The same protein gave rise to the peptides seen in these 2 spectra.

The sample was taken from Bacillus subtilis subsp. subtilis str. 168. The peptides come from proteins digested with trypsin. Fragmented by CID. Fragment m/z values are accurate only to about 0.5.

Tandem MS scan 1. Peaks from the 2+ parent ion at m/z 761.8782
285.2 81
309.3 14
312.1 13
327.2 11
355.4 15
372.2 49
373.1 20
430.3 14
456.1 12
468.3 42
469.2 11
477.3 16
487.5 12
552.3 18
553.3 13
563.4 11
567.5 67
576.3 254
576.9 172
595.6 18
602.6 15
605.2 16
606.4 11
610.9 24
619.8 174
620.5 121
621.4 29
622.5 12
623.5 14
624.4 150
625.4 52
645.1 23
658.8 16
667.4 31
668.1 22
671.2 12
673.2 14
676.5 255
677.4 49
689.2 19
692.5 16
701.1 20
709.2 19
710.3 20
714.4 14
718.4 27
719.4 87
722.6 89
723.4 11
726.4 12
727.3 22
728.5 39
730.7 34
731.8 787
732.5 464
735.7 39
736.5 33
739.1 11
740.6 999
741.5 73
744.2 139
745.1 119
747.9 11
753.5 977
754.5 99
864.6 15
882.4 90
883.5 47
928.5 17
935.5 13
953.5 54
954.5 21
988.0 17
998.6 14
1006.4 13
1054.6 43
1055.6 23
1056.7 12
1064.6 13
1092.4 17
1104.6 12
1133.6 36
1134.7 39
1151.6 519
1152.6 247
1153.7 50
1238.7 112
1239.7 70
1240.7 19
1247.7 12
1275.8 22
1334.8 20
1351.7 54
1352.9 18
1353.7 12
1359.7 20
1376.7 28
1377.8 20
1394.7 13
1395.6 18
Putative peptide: (carb)-QLSPTAEERYGTK
Conf.: probable
Peaks accounted for:
m/z 285.2: b2
m/z 372.2: b3
m/z 468.3: y4
m/z 576.3: y10^2+
m/z 610.9: y11-H2O^2+
m/z 619.8: y11^2+
m/z 624.4: y5
m/z 625.4: y5 13C
m/z 667.4: y12-H2O^2+
m/z 676.5: y12^2+
m/z 882.4: y7
m/z 883.5: y7 13C
m/z 953.5: y8
m/z 954.5: y8 13C
m/z 1054.6: y9
m/z 1133.6: y10-H2O
m/z 1134.7: y10-NH3
m/z 1151.6: y10
m/z 1152.6: y10 13C
m/z 1238.7: y11
m/z 1239.7: y11 13C
m/z 1275.8: b11
m/z 1351.7: y12
m/z 1352.9: y12 13C
m/z 1359.7: b12-NH3
m/z 1376.7: b12
m/z 1377.8: b12 13C

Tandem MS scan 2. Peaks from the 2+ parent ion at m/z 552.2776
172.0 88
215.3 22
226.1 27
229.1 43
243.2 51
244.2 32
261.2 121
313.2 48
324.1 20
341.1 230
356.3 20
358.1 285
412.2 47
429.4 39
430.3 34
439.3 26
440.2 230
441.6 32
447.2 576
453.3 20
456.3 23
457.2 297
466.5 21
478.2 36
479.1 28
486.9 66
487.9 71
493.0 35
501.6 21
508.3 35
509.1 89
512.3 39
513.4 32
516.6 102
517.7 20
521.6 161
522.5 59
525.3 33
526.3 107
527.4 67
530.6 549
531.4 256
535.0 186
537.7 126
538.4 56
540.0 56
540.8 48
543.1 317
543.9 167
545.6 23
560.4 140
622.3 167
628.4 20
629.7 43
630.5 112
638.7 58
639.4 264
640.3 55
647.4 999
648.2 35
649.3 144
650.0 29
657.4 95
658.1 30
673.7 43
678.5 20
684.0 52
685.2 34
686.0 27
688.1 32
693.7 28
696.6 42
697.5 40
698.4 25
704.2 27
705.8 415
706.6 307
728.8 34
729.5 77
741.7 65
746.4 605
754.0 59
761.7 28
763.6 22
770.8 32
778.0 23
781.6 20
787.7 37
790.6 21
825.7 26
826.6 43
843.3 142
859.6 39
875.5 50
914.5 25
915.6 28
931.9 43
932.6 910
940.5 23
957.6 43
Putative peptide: (carb)-QGEVSIWNK
Conf.: probable
Peaks accounted for:
m/z 172.0: b1
m/z 229.1: b2
m/z 243.2: y2-H2O
m/z 261.2: y2
m/z 341.1: b3-NH3
m/z 358.1: b3
m/z 439.3: b4-H2O
m/z 440.2: b4-NH3
m/z 447.2: y3
m/z 457.2: b4
m/z 543.1: parent-H2O^2+
m/z 560.4: y4
m/z 639.4: b6-H2O
m/z 647.4: y5
m/z 648.2: y5 13C
m/z 657.4: b6
m/z 746.4: y6
m/z 843.3: b7
m/z 875.5: y7
m/z 914.5: y8-H2O
m/z 932.6: y8
m/z 940.5: b8-NH3

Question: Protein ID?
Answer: Dihydrolipoyllysine-residue acetyltransferase component of acetoin cleaving system (acoC, O31550).

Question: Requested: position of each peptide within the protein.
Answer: QGEVSIWNK (16-24), QLSPTAEERYGTK (214-226).

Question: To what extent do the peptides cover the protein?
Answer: Coverage = 22/398 residues = 6%.